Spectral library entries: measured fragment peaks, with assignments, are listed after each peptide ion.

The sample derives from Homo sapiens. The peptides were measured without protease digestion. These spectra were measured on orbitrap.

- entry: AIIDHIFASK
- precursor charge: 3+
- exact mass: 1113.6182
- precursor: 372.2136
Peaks
(110.071,43) [Imm-H]
(120.081,16) [Imm-F]
(123.117,6)
(129.102,43) [y1-H2O]
(130.086,25) [y1-NH3]
(132.102,5)
(133.086,14)
(147.113,22) [y1]
(157.133,100) [a2]
(183.113,6)
(185.129,11) [b2]
(199.181,6)
(201.123,5)
(203.081,7)
(216.123,11)
(216.134,13) [y2-H2O]
(223.155,14)
(225.099,8) [DH-CO internal]
(234.145,27) [y2]
(241.082,5)
(247.184,5)
(247.686,7)
(250.154,5)
(253.093,46) [DH internal]
(256.691,6)
(261.160,9) [IF internal]
(277.144,5)
(285.010,18)
(286.009,49)
(291.727,10)
(292.228,24)
(297.133,5)
(305.182,25) [y3]
(311.146,8)
(337.164,9)
(348.166,15)
(351.700,19) [y6^2]
(355.071,5)
(356.070,42)
(366.177,61) [IDH internal]
(367.258,15)
(380.209,6)
(398.218,5) [HIF internal]
(409.213,13) [y7^2]
(414.177,9)
(451.266,10)
(452.250,47) [y4]
(479.261,14) [IIDH internal]
(484.379,8)
(501.293,13)
(511.370,5)
(513.247,13) [DHIF internal]
(565.333,24) [y5]
(583.447,8)
(584.281,10)
(611.444,5)
(626.331,7)
(697.367,6)
(702.393,16) [y6]
(817.422,17) [y7]
(916.262,5)
(930.502,9) [y8]
(1017.812,5)
(1023.739,9)
$$$$
Confidence in the match: high

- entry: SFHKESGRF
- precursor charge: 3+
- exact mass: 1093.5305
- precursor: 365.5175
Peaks
(110.071,100) [Imm-H]
(112.087,3) [Imm-R-NH3]
(120.081,58) [Imm-F]
(129.102,52)
(130.086,6)
(132.102,17)
(136.076,9)
(138.066,4)
(144.081,5)
(147.113,7)
(162.091,10)
(166.061,7)
(166.086,4) [y1]
(169.097,4)
(173.128,7)
(175.119,4)
(185.042,12)
(197.103,4)
(201.124,6)
(203.053,23)
(207.113,55) [a2]
(212.118,4)
(219.134,10)
(224.140,3)
(226.119,5)
(227.031,5)
(232.141,3)
(240.135,3)
(248.151,5)
(257.140,8) [FH-CO internal]
(266.161,10) [HK internal]
(268.108,7)
(269.864,3)
(270.950,3)
(281.481,3)
(284.135,4)
(285.135,18) [FH internal]
(289.869,4)
(295.140,5)
(305.161,5) [y2-NH3]
(313.151,7)
(319.173,7)
(336.506,3) [y8^3]
(347.168,100)
(354.156,3) [b3-H2O]
(362.193,3) [y6^2]
(377.193,3)
(379.209,13) [y3]
(400.182,3)
(430.204,5) [ESGR internal]
(448.214,17)
(466.241,38) [y4]
(497.313,7)
(576.310,20)
(577.273,14) [y5-H2O]
(577.302,11)
(595.283,58) [y5]
(705.367,4) [y6-H2O]
(706.354,6) [y6-NH3]
(713.369,25)
(723.378,53) [y6]
(821.428,3)
(842.427,8) [y7-H2O]
(860.437,51) [y7]
$$$$
Confidence in the match: high

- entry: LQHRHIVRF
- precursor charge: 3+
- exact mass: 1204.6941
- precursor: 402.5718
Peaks
(110.071,34) [Imm-H]
(112.087,8) [Imm-R-NH3]
(113.071,7)
(129.102,34)
(131.070,24)
(131.118,22)
(133.086,100)
(136.076,26)
(147.065,22)
(147.113,6)
(153.067,5)
(157.108,7)
(163.096,8)
(173.128,31)
(175.096,21)
(175.119,16)
(177.112,30)
(191.092,11)
(197.129,5)
(201.124,5)
(203.085,8)
(207.123,12)
(219.123,6)
(225.123,6) [b2-NH3]
(227.029,5)
(229.166,8)
(235.118,8)
(239.150,25)
(251.150,7)
(261.155,8)
(274.188,11)
(277.141,9)
(305.161,8) [y2-NH3]
(322.691,7)
(339.201,9)
(341.220,6)
(359.204,7)
(385.207,10)
(421.257,14) [y3]
(458.273,14)
(460.205,6)
(474.272,8) [y7-NH3^2]
(524.330,9)
(530.287,7)
(534.340,12) [y4]
(537.808,8)
(542.258,6)
(671.398,29) [y5]
(800.463,6)
(810.477,6) [y6-NH3]
(817.490,76)
(900.373,7)
(910.511,14)
(928.522,26)
(945.548,58)
(964.559,69) [y7]
(1023.595,12) [b8-NH3]
(1028.484,12)
(1046.493,12)
(1057.580,30)
(1075.594,24) [y8-NH3]
(1078.600,20)
(1092.617,66) [y8]
(1179.491,12)
$$$$
Confidence in the match: high

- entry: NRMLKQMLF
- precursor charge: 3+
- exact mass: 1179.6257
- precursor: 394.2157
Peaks
(110.071,4)
(120.081,100) [Imm-F]
(129.102,12)
(132.102,3)
(136.076,10)
(151.086,3)
(159.092,2)
(166.086,42) [y1]
(167.082,3)
(184.073,3)
(195.113,3)
(203.080,3)
(205.097,6)
(217.137,3)
(218.093,3)
(222.124,4)
(235.144,3)
(253.144,3) [b2-H2O]
(254.125,7) [b2-NH3]
(261.091,3)
(265.164,2)
(271.152,9) [b2]
(279.171,2) [y2]
(327.199,2)
(337.714,2)
(355.207,2)
(356.220,2)
(363.707,2)
(364.735,2)
(367.208,2)
(377.706,2) [b6-NH3^2]
(379.233,7)
(385.166,3) [b3-NH3]
(402.192,8) [b3]
(406.252,3)
(417.232,5)
(419.223,3)
(451.263,2)
(451.738,2) [b7^2]
(459.776,14)
(473.283,2)
(473.774,3)
(487.280,12) [a4]
(495.296,4)
(515.276,20) [b4]
(532.302,22)
(643.370,30) [b5]
(660.396,13)
(728.461,2)
(736.392,4)
(743.436,2) [a6]
(753.418,23) [b6-H2O]
(771.429,26) [b6]
(774.412,2)
(787.436,9)
(805.460,7)
(809.444,12)
(814.471,14)
(826.470,13)
(854.465,8)
(922.530,4)
(970.531,5)
(987.559,4)
(1021.576,3)
$$$$
Confidence in the match: high